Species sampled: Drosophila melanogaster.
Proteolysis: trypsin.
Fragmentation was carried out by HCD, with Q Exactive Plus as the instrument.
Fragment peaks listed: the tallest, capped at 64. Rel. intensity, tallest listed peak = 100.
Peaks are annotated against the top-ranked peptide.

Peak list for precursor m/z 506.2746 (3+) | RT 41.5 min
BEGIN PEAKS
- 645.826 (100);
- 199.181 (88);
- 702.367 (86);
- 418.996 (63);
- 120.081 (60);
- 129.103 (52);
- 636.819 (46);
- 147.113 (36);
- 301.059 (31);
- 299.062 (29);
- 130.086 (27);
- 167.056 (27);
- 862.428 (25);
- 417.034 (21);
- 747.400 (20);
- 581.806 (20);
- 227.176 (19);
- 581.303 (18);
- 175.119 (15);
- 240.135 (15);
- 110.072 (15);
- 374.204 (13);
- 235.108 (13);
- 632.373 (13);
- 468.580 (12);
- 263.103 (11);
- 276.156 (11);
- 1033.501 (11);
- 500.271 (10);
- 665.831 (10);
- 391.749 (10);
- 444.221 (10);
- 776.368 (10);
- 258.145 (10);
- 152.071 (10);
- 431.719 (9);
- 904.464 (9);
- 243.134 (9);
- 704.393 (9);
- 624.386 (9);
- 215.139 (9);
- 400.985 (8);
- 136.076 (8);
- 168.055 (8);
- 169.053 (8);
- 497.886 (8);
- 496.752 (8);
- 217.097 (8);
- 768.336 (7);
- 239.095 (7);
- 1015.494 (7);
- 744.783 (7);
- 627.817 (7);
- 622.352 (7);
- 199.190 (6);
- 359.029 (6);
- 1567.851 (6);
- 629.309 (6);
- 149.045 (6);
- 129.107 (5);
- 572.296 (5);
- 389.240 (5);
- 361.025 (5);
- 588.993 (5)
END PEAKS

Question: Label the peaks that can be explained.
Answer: 129.103 y1-H2O | 130.086 y1-NH3 | 147.113 y1 | 199.181 a2 | 215.139 internal IE-CO | 227.176 b2 | 243.134 internal IE | 258.145 y2-H2O | 276.156 y2 | 389.240 y3 | 444.221 y7-NH3 2+ | 468.580 y11 3+ | 500.271 b8 2+ | 572.296 y9-H2O 2+ | 581.303 y9 2+ | 581.806 y9 2+ iso1 | 629.309 y5-H2O | 636.819 y10-H2O 2+ | 645.826 y10 2+ | 702.367 y11 2+ | 776.368 y6 | 904.464 y7 | 1015.494 y8-H2O | 1033.501 y8

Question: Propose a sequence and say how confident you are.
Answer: IIEKEKEEELEK (99%)